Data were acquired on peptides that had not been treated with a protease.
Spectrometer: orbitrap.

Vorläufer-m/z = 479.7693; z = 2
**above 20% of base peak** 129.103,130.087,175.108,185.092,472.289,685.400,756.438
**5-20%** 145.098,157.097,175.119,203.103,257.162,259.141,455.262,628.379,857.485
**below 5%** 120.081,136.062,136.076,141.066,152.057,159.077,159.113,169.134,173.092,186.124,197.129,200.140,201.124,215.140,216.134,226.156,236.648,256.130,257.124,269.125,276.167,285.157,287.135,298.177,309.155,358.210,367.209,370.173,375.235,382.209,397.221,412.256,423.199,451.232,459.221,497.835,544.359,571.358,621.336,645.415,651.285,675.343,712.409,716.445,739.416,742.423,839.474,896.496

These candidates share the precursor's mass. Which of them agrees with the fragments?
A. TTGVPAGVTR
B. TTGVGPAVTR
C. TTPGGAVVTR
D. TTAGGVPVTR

Final answer: D, TTAGGVPVTR.

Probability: 99%
Matched peaks: y1 (175.119), y2 (276.167), y3 (375.235), y4 (472.289), y5 (571.358), y6 (628.379), y7 (685.400), y8 (756.438), y9 (857.485), b2 (203.103), y2-NH3 (259.141), y3-NH3 (358.210), y4-NH3 (455.262), y8-NH3 (739.416), y9-H2O (839.474), b2-H2O (185.092), b3-H2O (256.130), b5-H2O (370.173), a2 (175.108), GV-CO internal (129.103), TA-CO internal (145.098), GV internal (157.097), VP-CO internal (169.134), TA internal (173.092), VP internal (197.129), VT internal (201.124), AGGV internal (285.157), TAGG internal (287.135), PVT internal (298.177)